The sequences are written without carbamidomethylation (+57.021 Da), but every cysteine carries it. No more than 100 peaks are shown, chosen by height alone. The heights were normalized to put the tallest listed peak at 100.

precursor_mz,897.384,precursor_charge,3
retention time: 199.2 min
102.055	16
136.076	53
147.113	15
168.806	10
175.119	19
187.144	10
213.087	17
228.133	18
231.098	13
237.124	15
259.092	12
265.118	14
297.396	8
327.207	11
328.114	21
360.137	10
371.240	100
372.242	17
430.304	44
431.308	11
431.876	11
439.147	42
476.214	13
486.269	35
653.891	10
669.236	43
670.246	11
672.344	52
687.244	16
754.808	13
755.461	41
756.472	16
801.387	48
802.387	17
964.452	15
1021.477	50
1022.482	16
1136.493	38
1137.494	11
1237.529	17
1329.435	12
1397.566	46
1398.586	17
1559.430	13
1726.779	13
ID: [Gln->pyro-Glu]-QDTEETITYTQCTDGYEWDPVR [secure]
Formula: C115H164N28O45S
Order not shown by the fragments: Q1-T3, E4-T6, I7-Q11, P20-V21
Fragment matches: 102.055 Imm-E, 136.076 Imm-Y, 175.119 y_1, 213.087 internal DP, 231.098 internal TE, 237.124 internal TY-CO, 259.092 internal EE, 265.118 internal TY, 328.114 b_3, 360.137 internal TEE, 371.240 y_3, 372.242 y_3 13C, 439.147 b_4-H2O, 486.269 y_4, 669.236 b_6-H2O, 670.246 b_6-H2O 13C, 672.344 y_5, 687.244 b_6, 754.808 y_12-NH3++, 801.387 y_6, 802.387 y_6 13C, 964.452 y_7, 1021.477 y_8, 1022.482 y_8 13C, 1136.493 y_9, 1137.494 y_9 13C, 1237.529 y_10, 1397.566 y_11

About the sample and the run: Taxonomy: Homo sapiens. Experimental condition: fraction: 04. The fragmentation method was HCD.